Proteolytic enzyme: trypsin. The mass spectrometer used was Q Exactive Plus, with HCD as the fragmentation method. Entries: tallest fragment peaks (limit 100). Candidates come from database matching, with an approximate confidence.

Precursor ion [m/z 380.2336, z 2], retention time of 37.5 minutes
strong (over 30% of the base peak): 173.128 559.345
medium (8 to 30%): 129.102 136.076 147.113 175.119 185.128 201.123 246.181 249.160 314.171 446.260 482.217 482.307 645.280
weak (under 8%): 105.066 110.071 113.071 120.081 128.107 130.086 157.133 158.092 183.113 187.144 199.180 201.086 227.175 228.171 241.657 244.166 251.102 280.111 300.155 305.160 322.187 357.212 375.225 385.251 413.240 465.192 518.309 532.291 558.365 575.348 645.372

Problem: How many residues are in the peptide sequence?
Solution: 7 amino acid residues.

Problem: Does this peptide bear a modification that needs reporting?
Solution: No modification to report.

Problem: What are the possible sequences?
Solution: VTIAEVK
Assignment confidence: firm, 99%
Lower-ranked matches: -

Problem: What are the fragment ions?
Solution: y1 = 147.113, y2 = 246.181, y3 = 375.225, y4 = 446.260, y5 = 559.345, b2 = 201.123, y1-H2O = 129.102, y1-NH3 = 130.086, y2-H2O = 228.171, y3-H2O = 357.212, y6-NH3++ = 322.187, b2-H2O = 183.113, a2 = 173.128, int(IA-CO) = 157.133, int(IA) = 185.128, int(AE) = 201.086, int(AEV) = 300.155, int(IAE) = 314.171, int(IAEV) = 413.240